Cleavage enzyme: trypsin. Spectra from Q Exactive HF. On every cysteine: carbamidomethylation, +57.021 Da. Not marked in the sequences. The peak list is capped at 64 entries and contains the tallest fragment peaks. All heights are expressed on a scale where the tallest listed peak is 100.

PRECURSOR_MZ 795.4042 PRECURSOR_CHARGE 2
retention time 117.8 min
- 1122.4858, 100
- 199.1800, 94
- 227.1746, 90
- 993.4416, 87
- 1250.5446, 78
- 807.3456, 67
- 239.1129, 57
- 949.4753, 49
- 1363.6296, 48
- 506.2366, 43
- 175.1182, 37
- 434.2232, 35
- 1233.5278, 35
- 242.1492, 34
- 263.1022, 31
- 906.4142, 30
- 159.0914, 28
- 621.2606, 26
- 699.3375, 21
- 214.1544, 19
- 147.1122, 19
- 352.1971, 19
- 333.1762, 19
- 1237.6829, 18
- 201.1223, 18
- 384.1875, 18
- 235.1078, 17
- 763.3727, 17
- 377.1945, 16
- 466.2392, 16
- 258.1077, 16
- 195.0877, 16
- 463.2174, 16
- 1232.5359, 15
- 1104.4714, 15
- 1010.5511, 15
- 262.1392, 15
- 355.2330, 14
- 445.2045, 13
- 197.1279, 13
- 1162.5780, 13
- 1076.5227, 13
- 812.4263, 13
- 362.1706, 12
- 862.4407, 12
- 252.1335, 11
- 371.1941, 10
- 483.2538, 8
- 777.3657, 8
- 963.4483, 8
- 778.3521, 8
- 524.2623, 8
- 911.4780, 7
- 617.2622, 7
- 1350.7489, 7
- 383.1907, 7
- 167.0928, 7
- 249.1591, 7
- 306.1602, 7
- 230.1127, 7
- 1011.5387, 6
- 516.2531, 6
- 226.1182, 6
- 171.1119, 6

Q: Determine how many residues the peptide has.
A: 13 residues long.

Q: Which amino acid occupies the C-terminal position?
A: Arginine (R)

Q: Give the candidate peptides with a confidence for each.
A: LLIQESVWDEAMR - confident

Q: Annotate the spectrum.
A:
175.1182: y(1)
306.1602: y(2)
377.1945: y(3)
506.2366: y(4)
621.2606: y(5)
807.3456: y(6)
906.4142: y(7)
993.4416: y(8)
1122.4858: y(9)
1250.5446: y(10)
1363.6296: y(11)
227.1746: b(2)
1104.4714: y(9)-H2O
1232.5359: y(10)-H2O
1233.5278: y(10)-NH3
617.2622: y(10)-NH3²⁺
199.1800: a(2)
214.1544: internal IQ-CO
230.1127: internal QE-CO
242.1492: internal IQ
258.1077: internal QE
355.2330: internal LIQ
371.1941: internal IQE
159.0914: imm W

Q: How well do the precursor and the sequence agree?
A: The m/z should be 795.4032 in theory, so the error is +1.2 ppm.

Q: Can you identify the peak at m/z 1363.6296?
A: m/z 1363.6296 is y(11): the last 11 residues (IQESVWDEAMR), charge 1+.

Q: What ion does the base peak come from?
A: Ion: y(9). m/z: 1122.4858. Corresponds to the last 9 residues (ESVWDEAMR), charge 1+.

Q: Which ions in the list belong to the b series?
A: b2.